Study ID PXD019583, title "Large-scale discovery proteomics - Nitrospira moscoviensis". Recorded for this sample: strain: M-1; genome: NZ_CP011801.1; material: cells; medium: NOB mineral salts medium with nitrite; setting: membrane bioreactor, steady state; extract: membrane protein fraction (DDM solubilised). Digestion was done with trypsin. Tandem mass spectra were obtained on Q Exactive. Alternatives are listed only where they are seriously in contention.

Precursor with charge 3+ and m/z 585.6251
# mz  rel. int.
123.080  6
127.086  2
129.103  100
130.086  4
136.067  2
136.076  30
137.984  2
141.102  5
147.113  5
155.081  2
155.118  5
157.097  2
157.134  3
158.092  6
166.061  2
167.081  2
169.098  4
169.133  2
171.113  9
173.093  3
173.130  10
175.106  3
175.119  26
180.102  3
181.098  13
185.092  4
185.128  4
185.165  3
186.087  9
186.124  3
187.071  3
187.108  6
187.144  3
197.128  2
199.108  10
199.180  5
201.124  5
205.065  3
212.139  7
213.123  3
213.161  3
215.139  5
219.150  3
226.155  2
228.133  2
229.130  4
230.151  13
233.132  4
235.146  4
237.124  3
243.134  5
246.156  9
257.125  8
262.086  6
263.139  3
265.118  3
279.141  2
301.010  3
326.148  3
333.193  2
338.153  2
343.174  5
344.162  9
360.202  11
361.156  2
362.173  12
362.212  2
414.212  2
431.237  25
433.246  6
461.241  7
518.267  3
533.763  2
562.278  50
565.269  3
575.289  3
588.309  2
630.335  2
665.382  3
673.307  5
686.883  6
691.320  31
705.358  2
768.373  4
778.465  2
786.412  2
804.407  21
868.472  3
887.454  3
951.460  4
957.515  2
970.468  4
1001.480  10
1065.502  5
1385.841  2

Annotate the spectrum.
175.119 = y1, 246.156 = y2, 360.202 = y3, 431.237 = y4, 562.278 = y5, 691.320 = y6, 804.407 = y7, 230.151 = b2, 951.460 = b9, 158.092 = y1-17, 229.130 = y2-17, 343.174 = y3-17, 414.212 = y4-17, 673.307 = y6-18, 1001.480 = y10-64, 212.139 = b2-18, 213.123 = b2-17, 786.412 = b8-18, 257.125 = internal ANA, 262.086 = internal GGM[Oxidation], 344.162 = internal PTY-18, 361.156 = internal VGGM[Oxidation], 362.173 = internal PTY, 461.241 = internal PTYV, 136.076 = immonium Y

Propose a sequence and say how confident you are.
  TKPTYVGGM[Oxidation]LEMANAR: almost certain